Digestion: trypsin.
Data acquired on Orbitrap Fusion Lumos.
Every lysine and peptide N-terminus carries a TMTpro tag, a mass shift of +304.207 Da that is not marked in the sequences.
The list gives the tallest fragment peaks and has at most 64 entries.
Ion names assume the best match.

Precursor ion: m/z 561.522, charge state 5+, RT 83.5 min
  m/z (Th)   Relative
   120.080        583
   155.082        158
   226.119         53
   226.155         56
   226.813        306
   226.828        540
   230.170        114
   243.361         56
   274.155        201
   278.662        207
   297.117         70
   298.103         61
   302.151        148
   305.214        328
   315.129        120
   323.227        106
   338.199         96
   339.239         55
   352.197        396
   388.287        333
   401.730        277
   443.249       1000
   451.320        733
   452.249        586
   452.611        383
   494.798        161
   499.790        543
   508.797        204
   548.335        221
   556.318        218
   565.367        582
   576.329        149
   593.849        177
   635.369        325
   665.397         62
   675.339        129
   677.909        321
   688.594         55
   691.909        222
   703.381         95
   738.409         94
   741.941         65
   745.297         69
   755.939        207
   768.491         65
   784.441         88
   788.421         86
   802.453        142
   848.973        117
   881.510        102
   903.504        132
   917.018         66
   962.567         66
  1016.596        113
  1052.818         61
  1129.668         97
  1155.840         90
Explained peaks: F immonium at 120.080, PG internal at 155.082, QP internal at 226.119, b2++ at 278.662, QGE-H2O internal at 297.117, PGF internal at 302.151, intact tag at 305.214, QGE internal at 315.129, b3++ at 352.197, b4++ at 401.730, b5-H2O++ at 443.249, y1+ at 451.320, b5++ at 452.249, b6-H2O++ at 499.790, b6++ at 508.797, y2-NH3+ at 548.335, b2+ at 556.318, y2+ at 565.367, b8++ at 593.849, b9++ at 635.369, b10++ at 691.909, b3+ at 703.381, b11++ at 755.939, b12++ at 784.441, b4+ at 802.453, b13++ at 848.973, b5+ at 903.504, y6-NH3+ at 962.567, b6+ at 1016.596, b7+ at 1129.668
Candidates, best first:
  NHFVTILGT(-18.01)IQGEQPGFINK	90%
Modified residues: dehydration on T9
Elemental formula: C117[13C]14H205N29[15N]4O34
Calculated mass: 2802.5678 Da
Matched intensity: 68%
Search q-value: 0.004
Order not shown by the fragments: N1-H2, Q14-I18